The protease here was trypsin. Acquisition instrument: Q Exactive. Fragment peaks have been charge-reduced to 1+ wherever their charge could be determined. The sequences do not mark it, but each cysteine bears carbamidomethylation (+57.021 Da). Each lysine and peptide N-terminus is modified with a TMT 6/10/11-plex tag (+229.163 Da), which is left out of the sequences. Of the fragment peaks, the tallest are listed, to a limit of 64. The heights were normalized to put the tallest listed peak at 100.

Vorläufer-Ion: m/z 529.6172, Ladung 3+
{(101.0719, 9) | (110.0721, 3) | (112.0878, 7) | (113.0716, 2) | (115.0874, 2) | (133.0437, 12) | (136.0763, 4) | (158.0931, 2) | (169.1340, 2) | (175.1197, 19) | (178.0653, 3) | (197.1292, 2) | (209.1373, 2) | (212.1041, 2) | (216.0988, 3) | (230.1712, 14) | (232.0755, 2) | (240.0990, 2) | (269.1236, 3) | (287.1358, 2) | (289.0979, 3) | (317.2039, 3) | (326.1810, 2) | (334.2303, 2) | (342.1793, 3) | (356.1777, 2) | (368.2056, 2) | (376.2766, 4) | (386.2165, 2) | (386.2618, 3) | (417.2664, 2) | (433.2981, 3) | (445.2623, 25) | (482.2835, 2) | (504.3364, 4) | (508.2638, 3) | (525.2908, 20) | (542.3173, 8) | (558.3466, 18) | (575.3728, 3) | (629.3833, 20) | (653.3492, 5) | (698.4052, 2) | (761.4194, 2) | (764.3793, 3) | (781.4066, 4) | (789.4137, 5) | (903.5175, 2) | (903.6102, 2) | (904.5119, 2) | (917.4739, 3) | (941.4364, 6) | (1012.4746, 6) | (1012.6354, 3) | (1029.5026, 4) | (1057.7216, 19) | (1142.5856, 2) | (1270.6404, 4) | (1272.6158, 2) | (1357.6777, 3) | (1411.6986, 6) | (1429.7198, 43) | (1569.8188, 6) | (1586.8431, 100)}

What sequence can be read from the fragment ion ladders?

The precursor m/z of 529.6172 at charge 3+ translates to a neutral mass of 1585.830 Da.

y ladder, read from the C-terminal end, beginning with water plus a proton (19.018):
y1 175.1197: +156.1019 = R
y? 542.3173: +367.1976 = a gap (residues unknown)
y? 1029.5026: +487.1853 = a gap (residues unknown)
y? 1270.6404: +241.1378 = a gap consistent with L/I + Q
From the last y ion up to MH+: 316.20 = S with the terminal +229.16

Beginning at a proton (1.007), read the b ions from the N-terminus:
b1 317.2039: +316.1966 = S with the terminal +229.16
b2 445.2623: +128.0584 = Q
b3 558.3466: +113.0843 = L/I
b4 629.3833: +71.0367 = A
b5 789.4137: +160.0304 = C(+57.02)
b6 917.4739: +128.0602 = Q
b8 1142.5856: +225.1117 = a gap consistent with P + Q
Taking water and the last b ion from MH+ leaves 426.24 = a gap (residues unknown)

Joining the ladders at b 917.4739 and y 542.3173: 128.05 = Q
Joining the ladders at b 1142.5856 and y 542.3173: 97.06 = P
Joining the ladders at b 1142.5856 and y 175.1197: 270.14 = a gap consistent with N + R

Reading, N- to C-terminus: SQLACQQP<gap 270.14>R (unresolved stretches are given as masses). Any L could be I.

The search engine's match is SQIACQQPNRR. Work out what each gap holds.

270.14: NR, 270.144 by calculation
The whole peptide comes to 1585.831 Da, against 1585.830 measured.

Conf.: 99%
What each peak is:
- y1, 175.1197
- y4, 542.3173
- y8, 1029.5026
- y10, 1270.6404
- b1, 317.2039
- b2, 445.2623
- b3, 558.3466
- b4, 629.3833
- b5, 789.4137
- b6, 917.4739
- b8, 1142.5856
- y1-NH3, 158.0931
- y4-NH3, 525.2908
- y5-NH3, 653.3492
- y6-NH3, 781.4066
- y7-NH3, 941.4364
- y8-NH3, 1012.4746
- a2, 417.2664
- a5, 761.4194
- p, 1586.8431
- internal PNR, 368.2056
- immonium Q, 101.0719
- immonium R-NH3, 112.0878
- immonium C(cam), 133.0437
- cleaved tag, 230.1712